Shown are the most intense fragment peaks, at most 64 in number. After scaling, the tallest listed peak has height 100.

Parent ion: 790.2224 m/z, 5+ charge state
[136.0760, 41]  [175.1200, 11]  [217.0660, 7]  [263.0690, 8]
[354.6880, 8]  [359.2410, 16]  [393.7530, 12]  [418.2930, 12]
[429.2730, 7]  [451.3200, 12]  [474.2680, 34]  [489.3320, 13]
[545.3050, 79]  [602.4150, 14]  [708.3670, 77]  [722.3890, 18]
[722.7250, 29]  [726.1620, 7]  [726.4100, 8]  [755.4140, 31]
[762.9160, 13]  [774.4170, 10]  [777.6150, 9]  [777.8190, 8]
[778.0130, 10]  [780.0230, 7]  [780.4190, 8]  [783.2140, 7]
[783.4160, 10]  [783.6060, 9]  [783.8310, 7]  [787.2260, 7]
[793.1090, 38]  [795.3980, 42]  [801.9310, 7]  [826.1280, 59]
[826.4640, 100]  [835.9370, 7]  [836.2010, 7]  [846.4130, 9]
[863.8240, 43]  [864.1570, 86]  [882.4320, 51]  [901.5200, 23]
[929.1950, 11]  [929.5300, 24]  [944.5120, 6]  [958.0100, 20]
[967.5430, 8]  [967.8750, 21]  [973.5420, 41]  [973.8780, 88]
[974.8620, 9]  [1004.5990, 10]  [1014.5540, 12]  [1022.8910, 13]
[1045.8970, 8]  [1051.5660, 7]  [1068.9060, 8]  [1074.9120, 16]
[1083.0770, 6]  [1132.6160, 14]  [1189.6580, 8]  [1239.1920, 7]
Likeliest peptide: [iTRAQ8plex]-LALTTAEYLAYERDLHVLVILTDM[Oxidation]SSYADALR
Est. probability: 0.99
Other contenders: nothing close
Elemental formula: C170[13C]7H284N43[15N]O55S; Mass error: +1.3 ppm; Cleavages seen: 20 of 31; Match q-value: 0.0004; Species: Phaeodactylum tricornutum; Precursor neutral mass: 3946.076 Da
Fragment ions:
136.08  immonium Y
175.12  y1
263.07  internal-DM[Oxidation]
354.69  y6^2
359.24  y3
418.29  b1
474.27  y4
489.33  b2
545.31  y5
602.42  b3
708.37  y6
722.39  b16^3
722.73  b16^3 13C
755.41  b17^3
793.11  b18^3
795.40  y7
826.13  b19^3
826.46  b19^3 13C
863.82  b20^3
864.16  b20^3 13C
882.43  y8
901.52  b21^3
958.01  b14^2
973.54  b23^3
973.88  b23^3 13C
1004.60  b7
1014.55  b15^2
1051.57  b25^3
1083.08  b16^2
1132.62  b17^2

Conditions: Taxon: Phaeodactylum tricornutum. Sample details: material: cells. Digestion was done with trypsin. The experiment used LTQ Orbitrap Velos as its mass spectrometer.